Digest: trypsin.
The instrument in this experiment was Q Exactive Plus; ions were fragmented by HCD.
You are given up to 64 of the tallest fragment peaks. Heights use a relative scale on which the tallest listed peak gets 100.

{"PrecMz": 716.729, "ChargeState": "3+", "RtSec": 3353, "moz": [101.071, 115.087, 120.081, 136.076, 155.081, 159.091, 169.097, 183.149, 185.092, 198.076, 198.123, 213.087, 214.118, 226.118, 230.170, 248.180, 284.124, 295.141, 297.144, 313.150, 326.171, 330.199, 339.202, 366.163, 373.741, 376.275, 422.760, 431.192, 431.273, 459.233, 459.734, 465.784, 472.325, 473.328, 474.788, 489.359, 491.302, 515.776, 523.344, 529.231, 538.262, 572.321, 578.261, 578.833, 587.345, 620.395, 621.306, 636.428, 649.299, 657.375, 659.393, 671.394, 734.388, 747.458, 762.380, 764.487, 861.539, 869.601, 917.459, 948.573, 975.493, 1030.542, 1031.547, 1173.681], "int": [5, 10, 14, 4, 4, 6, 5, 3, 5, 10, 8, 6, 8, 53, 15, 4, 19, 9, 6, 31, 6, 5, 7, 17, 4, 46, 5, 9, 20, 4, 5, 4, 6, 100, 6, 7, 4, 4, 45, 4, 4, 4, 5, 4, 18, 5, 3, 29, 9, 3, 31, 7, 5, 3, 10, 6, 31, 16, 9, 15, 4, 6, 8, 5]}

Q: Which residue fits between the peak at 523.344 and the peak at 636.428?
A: The peaks are 113.084 apart, matching leucine or isoleucine (L/I) with residue mass 113.084.

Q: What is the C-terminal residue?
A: It is lysine (K).

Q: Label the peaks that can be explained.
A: y1+ at 376.275 | y2+ at 523.344 | y3+ at 636.428 | y4+ at 764.487 | y5+ at 861.539 | y5++ at 431.273 | y6+ at 948.573 | y6++ at 474.788 | y8+ at 1173.681 | y8++ at 587.345 | b2+ at 214.118 | b9+ at 975.493 | y4-NH3+ at 747.458 | y5-NH3++ at 422.760 | y6-H2O++ at 465.784 | y8-NH3++ at 578.833 | int(PGE) at 284.124 | int(PQS-H2O) at 295.141 | int(PQS) at 313.150 | int(LPQ) at 339.202 | int(PGEF) at 431.192 | int(PQSPQ) at 538.262 | int(PGEFF) at 578.261 | int(PGEFFA) at 649.299 | imm. Q at 101.071 | imm. F at 120.081 | cleaved tag at 230.170

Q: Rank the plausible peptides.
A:
- VNPGEFFALPQSPQLFK[TMT6plex] (very strong)

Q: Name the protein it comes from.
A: Aspartate--tRNA(Asp/Asn) ligase (aspS, A0A6P1ZJT6), residues 212 to 228.

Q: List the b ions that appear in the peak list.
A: b2 and b9.

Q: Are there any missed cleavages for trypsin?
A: No site was missed.